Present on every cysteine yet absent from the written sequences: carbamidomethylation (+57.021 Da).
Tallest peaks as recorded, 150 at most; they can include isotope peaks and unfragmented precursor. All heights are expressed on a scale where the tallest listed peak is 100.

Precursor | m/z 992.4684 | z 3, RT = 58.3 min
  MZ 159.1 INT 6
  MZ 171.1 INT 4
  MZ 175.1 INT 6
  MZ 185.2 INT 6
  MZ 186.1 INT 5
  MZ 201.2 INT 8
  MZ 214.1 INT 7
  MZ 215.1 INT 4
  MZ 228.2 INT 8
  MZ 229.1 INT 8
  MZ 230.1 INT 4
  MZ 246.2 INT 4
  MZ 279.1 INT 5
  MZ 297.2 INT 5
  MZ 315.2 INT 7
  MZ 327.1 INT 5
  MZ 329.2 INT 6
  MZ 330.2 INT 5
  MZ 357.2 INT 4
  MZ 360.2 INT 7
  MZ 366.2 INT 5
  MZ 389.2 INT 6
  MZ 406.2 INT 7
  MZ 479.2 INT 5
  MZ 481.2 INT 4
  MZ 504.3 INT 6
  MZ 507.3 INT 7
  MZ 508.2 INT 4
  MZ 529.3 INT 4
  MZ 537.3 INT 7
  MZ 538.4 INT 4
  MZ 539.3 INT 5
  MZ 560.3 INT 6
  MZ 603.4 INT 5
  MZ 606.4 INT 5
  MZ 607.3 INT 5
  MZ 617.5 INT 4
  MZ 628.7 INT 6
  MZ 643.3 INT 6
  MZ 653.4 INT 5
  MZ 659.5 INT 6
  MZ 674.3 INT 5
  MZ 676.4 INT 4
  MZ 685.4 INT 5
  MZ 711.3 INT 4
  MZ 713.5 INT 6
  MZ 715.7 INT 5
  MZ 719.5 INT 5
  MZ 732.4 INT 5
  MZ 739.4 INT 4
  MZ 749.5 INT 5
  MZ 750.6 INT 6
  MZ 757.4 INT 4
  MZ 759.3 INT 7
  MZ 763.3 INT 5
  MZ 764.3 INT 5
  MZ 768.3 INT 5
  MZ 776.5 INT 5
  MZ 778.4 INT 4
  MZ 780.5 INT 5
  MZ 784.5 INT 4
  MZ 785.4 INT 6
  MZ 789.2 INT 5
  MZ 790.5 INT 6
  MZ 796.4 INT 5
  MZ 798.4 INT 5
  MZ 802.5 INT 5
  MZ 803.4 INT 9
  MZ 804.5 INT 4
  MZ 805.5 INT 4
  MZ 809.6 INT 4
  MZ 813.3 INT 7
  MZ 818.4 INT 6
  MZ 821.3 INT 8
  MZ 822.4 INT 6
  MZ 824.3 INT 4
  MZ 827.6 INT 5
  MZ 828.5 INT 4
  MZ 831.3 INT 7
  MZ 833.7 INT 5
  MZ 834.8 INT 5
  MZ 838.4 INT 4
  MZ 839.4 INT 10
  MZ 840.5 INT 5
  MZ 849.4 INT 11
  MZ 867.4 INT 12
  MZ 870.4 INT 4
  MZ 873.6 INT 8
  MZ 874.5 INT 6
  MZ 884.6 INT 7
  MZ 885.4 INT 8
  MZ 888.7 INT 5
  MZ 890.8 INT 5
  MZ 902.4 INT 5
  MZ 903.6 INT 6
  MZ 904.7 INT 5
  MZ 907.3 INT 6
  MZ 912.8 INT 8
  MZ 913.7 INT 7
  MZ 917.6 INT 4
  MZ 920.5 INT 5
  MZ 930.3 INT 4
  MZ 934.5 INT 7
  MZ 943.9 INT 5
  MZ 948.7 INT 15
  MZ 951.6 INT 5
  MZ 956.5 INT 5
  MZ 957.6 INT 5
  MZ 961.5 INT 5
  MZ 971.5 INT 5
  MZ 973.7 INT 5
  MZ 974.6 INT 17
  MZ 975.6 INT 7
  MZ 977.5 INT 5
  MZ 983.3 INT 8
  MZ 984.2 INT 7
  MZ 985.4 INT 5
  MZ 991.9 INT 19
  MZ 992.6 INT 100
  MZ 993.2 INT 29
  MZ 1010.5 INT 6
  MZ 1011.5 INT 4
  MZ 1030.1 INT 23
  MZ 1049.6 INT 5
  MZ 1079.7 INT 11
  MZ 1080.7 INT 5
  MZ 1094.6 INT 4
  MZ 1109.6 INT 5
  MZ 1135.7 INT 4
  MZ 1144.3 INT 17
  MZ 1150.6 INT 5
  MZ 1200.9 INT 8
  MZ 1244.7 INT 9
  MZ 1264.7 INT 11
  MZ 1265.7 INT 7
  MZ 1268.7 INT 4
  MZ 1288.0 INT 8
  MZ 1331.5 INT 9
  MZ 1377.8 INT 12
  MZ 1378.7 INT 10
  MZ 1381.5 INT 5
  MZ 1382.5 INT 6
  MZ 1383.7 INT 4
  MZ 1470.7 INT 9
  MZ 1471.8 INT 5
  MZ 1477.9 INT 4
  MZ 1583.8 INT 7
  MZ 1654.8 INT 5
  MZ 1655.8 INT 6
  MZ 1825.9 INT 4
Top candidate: GGVTSSSLEVYAGLALSDEEHAQHMCVK
Posterior probability: 99%
Also possible: n/a
Precursor error: +1.1 ppm | Share of listed intensity explained: 25% | Source protein: NAD-specific glutamate dehydrogenase (Tb09.160.4310, Q38EX6) | Protein positions: 822-849
Annotation:
y2: 246.2
y3: 406.2
y4: 537.3
y5: 674.3
y6: 802.5
y7: 873.6
y8: 1010.5
y10: 1268.7
y11: 1383.7
y12: 1470.7
y13: 1583.8
y14: 1654.8
y15^2: 884.6
y16^2: 912.8
y17^2: 948.7
y18^2: 1030.1
y19^2: 1079.7
y20^2: 1144.3
y21^2: 1200.9
y23^2: 1288.0
y24^2: 1331.5
b3: 214.1
b4: 315.2
b9: 818.4
b10: 917.6
b20^2: 983.3
y2-H2O: 228.2
y3-NH3: 389.2
y6-NH3: 785.4
b4-H2O: 297.2
b20-H2O^2: 974.6
y8 M+1: 1011.5
y12 M+1: 1471.8

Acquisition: Organism: Trypanosoma brucei. Sample details: strain: procyclic form 29-13; material: mitochondrial extract; extract: streptavidin pulldown of biotinylated proteins; genotype: RESC6-TurboID, RESC14 RNAi. The protein sample was treated with trypsin for digestion. The mass spectrometer used was Orbitrap Fusion Lumos, with HCD as the fragmentation method. Expect fragment mass errors of up to 0.5 m/z.